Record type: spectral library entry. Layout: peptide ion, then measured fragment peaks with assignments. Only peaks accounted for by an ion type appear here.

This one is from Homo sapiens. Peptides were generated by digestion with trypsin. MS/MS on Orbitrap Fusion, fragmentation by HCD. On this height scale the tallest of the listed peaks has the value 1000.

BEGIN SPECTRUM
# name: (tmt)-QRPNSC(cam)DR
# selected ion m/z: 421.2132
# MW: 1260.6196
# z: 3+
mz | RA | assignment
112.0867 | 396 | immonium R-17
133.0428 | 129 | immonium C(cam)
158.0922 | 147 | y1-17
175.1187 | 1000 | y1
212.1027 | 112 | int PN
230.1699 | 312 | tag ion
257.6683 | 173 | b2(2+)
290.1454 | 173 | y2
358.2283 | 465 | b1
374.6551 | 97 | y6(2+)
406.7319 | 97 | b5(2+)
450.1758 | 204 | y3
497.3027 | 639 | b2-17
537.2079 | 425 | y4
544.2604 | 264 | b7(2+)
634.2241 | 204 | y5-17
651.2508 | 347 | y5
731.2752 | 154 | y6-17
748.3031 | 666 | y6
887.3754 | 97 | y7-17
END SPECTRUM
Confidence: very high, 99%